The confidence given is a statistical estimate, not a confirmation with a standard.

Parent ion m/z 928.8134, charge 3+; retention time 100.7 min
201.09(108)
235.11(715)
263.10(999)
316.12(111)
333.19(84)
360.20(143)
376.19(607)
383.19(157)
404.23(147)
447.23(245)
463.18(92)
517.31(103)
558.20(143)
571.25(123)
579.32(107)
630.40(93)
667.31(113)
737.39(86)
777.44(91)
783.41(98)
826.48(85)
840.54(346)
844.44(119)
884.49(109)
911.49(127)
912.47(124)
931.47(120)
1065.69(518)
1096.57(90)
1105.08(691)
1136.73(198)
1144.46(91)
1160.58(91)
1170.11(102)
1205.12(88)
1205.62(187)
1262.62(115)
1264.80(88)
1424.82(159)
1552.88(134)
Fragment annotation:
mz,ion
201.09,AE internal
235.11,a2
263.10,b2
333.19,y3
376.19,b3
404.23,y4
447.23,b4
517.31,y5
630.40,y6
826.48,y15²⁺
840.54,y8
1065.69,y10
1105.08,y20²⁺
1136.73,y11
1205.12,y22²⁺
1205.62,y22²⁺ iso1
1424.82,y13
1552.88,y14
Proposed peptide: DFIAEPTEDDVQC(+57.02)QAPKPILLATGR [highly likely, 90%]
Formula: C121H194N32O41S; Mass error: +13.8 ppm; Bonds covered: 14 of 24; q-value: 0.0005; Order taken from the database: D1-F2, P6-D10, C13-Q14, P16-K17, P18-I19, T23-R25

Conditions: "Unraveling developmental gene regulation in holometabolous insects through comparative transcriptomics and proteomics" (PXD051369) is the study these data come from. The analysed material came from Bombyx mori. Sample conditions: material: whole animal; time: egg, freshly laid (white); stage: egg. Digestion: trypsin. MS/MS on Orbitrap Exploris 480, fragmentation by HCD.